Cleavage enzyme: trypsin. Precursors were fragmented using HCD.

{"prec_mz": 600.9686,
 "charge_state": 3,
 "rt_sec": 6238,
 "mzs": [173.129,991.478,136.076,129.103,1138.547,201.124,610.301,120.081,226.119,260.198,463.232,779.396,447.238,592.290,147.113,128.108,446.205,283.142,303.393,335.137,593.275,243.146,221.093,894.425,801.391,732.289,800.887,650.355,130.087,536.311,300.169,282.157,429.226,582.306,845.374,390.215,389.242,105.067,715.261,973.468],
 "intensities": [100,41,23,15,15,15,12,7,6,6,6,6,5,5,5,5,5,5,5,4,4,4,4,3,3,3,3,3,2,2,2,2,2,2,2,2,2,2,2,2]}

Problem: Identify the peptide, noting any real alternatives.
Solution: SIYGNKFPDENFELK
Probability correct: 99%

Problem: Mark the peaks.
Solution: 120.081 is imm(F) | 129.103 is y1-H2O | 130.087 is y1-NH3 | 136.076 is imm(Y) | 147.113 is y1 | 173.129 is a2 | 201.124 is b2 | 221.093 is internal YG | 243.146 is internal NK | 260.198 is y2 | 300.169 is internal GNK | 335.137 is internal YGN | 389.242 is y3 | 390.215 is internal NKF | 447.238 is internal GNKF | 463.232 is internal YGNK | 536.311 is y4 | 650.355 is y5 | 732.289 is internal PDENFE | 779.396 is y6 | 800.887 is y13 2+ | 801.391 is y13 2+ 13C | 894.425 is y7 | 973.468 is y8-H2O | 991.478 is y8 | 1138.547 is y9

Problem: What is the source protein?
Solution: Peptidyl-prolyl cis-trans isomerase (Cyp1, P25007), residues 140 to 154 (not unique: other genes encoding it, 3).

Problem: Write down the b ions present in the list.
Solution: b2.

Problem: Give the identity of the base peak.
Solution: That's a2 at m/z 173.129, in other words the first 2 residues (SI), charge 1+, minus CO.

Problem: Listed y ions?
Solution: y1, y2, y3, y4, y5, y6, y7, y8, y9 and y13.